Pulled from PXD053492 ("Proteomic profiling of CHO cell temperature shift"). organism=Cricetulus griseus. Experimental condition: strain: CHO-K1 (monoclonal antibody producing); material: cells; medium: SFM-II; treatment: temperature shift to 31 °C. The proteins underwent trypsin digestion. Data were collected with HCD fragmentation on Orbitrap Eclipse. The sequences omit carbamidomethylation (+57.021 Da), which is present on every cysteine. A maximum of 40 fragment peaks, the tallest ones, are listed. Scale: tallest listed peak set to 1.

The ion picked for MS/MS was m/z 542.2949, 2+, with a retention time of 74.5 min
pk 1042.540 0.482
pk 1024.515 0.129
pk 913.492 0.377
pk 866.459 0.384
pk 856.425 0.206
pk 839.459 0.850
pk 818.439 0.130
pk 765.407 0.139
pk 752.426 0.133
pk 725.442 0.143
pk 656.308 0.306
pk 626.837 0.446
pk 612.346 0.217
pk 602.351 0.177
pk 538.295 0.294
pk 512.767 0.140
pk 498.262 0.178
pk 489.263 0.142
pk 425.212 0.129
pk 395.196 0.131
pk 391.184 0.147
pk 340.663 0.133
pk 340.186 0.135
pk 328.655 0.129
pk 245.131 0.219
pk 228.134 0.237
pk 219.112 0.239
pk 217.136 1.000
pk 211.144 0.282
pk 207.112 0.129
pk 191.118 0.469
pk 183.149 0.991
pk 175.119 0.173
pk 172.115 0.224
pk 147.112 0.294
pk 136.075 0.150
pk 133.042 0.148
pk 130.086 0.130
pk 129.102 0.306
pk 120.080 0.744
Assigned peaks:
217.136 → a2
839.459 → y7
538.295 → y4
245.131 → b2
175.119 → y1
136.075 → immonium Y
752.426 → y6
425.212 → y3
Putative peptide: MLSTILYSR (near certain, 99%)
Modifications: none; Elemental formula: C48H82N12O14S; Matched intensity: 26%; Backbone bonds with an ion: 5 of 8; Termini: one end was not made by the enzyme; Order taken from the database: M1-L2, T4-I5, Y7-S8